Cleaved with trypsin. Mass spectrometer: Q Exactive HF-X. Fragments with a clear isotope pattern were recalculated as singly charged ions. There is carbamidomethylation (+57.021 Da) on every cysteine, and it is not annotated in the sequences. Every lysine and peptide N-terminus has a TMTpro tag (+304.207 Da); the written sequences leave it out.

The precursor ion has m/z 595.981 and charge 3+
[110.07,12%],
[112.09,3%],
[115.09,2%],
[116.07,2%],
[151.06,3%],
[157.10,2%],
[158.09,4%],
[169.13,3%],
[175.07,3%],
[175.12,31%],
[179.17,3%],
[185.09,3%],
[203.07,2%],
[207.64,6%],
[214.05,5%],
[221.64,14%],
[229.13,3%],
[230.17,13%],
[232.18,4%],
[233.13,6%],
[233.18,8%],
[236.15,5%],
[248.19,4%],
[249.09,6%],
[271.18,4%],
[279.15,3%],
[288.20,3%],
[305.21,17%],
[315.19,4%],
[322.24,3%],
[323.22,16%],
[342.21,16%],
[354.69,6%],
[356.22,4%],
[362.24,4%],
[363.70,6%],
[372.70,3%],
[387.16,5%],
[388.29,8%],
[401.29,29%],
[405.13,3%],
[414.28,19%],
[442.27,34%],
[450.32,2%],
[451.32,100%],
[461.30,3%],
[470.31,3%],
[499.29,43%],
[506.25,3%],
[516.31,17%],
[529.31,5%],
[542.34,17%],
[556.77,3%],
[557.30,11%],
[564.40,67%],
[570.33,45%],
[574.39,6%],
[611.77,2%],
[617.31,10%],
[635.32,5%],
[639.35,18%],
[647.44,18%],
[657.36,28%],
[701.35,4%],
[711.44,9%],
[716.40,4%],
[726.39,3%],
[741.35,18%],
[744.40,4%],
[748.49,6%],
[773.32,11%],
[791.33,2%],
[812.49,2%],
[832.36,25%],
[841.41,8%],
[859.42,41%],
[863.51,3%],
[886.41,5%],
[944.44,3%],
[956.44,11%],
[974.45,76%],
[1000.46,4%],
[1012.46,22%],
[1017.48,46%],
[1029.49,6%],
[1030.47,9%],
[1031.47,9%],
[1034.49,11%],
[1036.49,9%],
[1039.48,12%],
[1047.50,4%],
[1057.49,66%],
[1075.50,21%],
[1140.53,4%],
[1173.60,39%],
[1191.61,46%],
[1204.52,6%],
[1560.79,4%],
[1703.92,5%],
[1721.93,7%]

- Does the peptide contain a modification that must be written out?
  Reportable modification: yes; oxidation on M9.

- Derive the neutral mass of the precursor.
  It is 1784.921 Da, since (m/z − 1.00728) × 3 gives that value.

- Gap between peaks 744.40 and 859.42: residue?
  The two peaks differ by 115.02; this matches aspartate (D), residue mass 115.03.

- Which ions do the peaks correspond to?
  451.32 (y1 +K), 564.40 (y2 +L), 711.44 (y3 +M(ox)), 356.22 (y3^2+), 812.49 (y4 +T), 442.27 (b1 +H), 221.64 (b1^2+), 499.29 (b2 +G), 570.33 (b3 +A), 657.36 (b4 +S), 744.40 (b5 +S), 372.70 (b5^2+), 859.42 (b6 +D), 974.45 (b7 +D), 1075.50 (b8 +T), 611.77 (b9^2+ +M(ox)), 647.44 (y3-CH4SO), 748.49 (y4-CH4SO), 863.51 (y5-CH4SO), 635.32 (y9-H2O^2+), 639.35 (b4-H2O), 726.39 (b5-H2O), 363.70 (b5-H2O^2+), 841.41 (b6-H2O), 956.44 (b7-H2O), 1057.49 (b8-H2O), 1204.52 (b9-H2O), 414.28 (a1), 542.34 (a3), 716.40 (a5), 1047.50 (a8), 175.07 (SS internal), 203.07 (SD internal), 249.09 (TM(ox) internal), 405.13 (SSDD internal), 110.07 (immonium H), 305.21 (tag ion)

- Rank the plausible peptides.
  HGASSDDTM(ox)LK
Confidence: 99%